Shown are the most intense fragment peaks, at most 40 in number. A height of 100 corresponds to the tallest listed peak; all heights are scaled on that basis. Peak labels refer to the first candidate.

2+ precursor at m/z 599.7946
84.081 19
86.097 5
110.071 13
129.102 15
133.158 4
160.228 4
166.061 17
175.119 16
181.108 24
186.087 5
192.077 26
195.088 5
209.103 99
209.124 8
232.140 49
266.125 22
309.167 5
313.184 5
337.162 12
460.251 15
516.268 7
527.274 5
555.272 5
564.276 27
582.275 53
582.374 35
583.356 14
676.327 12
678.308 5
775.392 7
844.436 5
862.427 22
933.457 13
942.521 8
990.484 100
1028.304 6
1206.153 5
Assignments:
y(1): 175.119
y(2): 232.140
y(4): 460.251
y(6): 676.327
y(7): 775.392
y(8): 862.427
y(9): 933.457
y(10): 990.484
y(11)^2: 564.276
b(2): 209.103
b(3): 266.125
b(4): 337.162
y(11)-H2O^2: 555.272
a(2): 181.108
a(4): 309.167
int(HG): 195.088
immonium L/I: 86.097
immonium H: 110.071
Putative peptide: AHGASVTDIDGR (very strong)
Modifications: none
Formula: C48H79N17O19
Calculated mass: 1197.5738 Da
Backbone bonds with an ion: 9 of 11
Source protein: Aminotransferase (BATR1942_02230, A0ABM5LUG0)
Species: Bacillus atrophaeus
Order not fixed by the main ion series: T7-D8, I9-D10

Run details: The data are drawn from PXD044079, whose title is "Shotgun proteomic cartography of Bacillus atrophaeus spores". The sample comes from Bacillus atrophaeus ATCC 9372. Conditions of this sample: strain: ATCC 9372; material: spores; extract: SDS-PAGE single band, trypsin digest. Digestion enzyme: trypsin. Data acquired on Q Exactive HF.